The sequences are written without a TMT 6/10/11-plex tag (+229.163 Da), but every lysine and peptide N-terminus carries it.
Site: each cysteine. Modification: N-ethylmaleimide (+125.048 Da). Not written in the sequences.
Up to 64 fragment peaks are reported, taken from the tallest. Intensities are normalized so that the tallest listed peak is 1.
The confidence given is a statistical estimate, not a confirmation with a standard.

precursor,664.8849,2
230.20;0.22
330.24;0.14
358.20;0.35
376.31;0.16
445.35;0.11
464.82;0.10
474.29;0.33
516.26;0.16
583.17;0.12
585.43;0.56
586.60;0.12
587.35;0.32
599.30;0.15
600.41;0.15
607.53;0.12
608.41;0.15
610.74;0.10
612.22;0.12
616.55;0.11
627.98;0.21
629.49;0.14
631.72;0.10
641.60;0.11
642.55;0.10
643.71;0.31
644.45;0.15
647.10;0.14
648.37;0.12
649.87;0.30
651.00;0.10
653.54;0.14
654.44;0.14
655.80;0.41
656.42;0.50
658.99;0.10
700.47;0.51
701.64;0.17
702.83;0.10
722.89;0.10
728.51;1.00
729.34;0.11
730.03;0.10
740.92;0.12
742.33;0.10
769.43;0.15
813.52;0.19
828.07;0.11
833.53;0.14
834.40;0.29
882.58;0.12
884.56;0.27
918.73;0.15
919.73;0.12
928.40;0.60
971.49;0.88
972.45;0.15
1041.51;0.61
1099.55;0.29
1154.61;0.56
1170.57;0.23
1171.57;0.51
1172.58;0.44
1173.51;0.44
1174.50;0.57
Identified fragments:
m/z 971.49: y8
m/z 1041.51: b7
m/z 928.40: b6
m/z 1154.61: b8
m/z 700.47: b5
m/z 655.80: precursor-H2O²⁺
m/z 358.20: b1
m/z 587.35: b4
m/z 884.56: y7
m/z 813.52: y6
m/z 701.64: b5 isotope
m/z 516.26: b3
m/z 972.45: y8 isotope
m/z 330.24: a1
m/z 445.35: b2
m/z 742.33: y5
Best hit: QSAALCLLR
Estimated probability: 99%
Explained intensity: 35% | Precursor neutral mass: 1327.755 Da

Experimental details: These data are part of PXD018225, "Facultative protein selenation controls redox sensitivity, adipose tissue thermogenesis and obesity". Organism(s): Mus musculus. Proteins were proteolysed with trypsin. Spectra were acquired by CID fragmentation; the instrument was LTQ Orbitrap Velos. Fragment masses are of low resolution, good to about 0.5 m/z.